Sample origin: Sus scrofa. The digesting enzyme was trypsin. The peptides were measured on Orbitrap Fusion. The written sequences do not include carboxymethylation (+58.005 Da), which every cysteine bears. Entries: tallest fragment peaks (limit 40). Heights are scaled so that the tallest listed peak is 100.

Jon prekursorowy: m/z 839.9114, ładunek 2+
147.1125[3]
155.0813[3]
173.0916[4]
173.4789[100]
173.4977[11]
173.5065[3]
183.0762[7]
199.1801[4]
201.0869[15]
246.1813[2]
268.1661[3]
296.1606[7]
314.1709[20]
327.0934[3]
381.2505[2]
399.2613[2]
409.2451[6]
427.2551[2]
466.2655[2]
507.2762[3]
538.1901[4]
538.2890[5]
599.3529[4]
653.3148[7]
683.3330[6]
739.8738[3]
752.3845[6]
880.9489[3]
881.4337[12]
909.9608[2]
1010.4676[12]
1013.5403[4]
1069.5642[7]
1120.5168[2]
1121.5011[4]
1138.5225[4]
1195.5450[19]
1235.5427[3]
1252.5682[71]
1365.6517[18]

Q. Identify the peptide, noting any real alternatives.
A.
1) EALLGGQEEVDEYVK 0.99

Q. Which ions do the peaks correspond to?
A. 147.1125 y1, 173.0916 a2, 183.0762 b2-H2O, 201.0869 b2, 246.1813 y2, 296.1606 b3-H2O, 314.1709 b3, 399.2613 a4, 409.2451 y3, 427.2551 b4, 466.2655 b5-H2O, 538.2890 y4, 653.3148 y5, 683.3330 y12++, 739.8738 y13++, 752.3845 y6, 1010.4676 y8, 1120.5168 y9-H2O, 1121.5011 y9-NH3, 1138.5225 y9, 1195.5450 y10, 1235.5427 y11-NH3, 1252.5682 y11, 1365.6517 y12

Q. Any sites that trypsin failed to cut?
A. None.

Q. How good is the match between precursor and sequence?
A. The calculated m/z is 839.9121, so the error is -0.9 ppm.

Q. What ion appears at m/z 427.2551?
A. The ion b4 accounts for m/z 427.2551: the first 4 residues (EALL), charge 1+.

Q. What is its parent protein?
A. Reticulocalbin-2 (RCN2, A0A4X1TWE4), residues 42 to 56.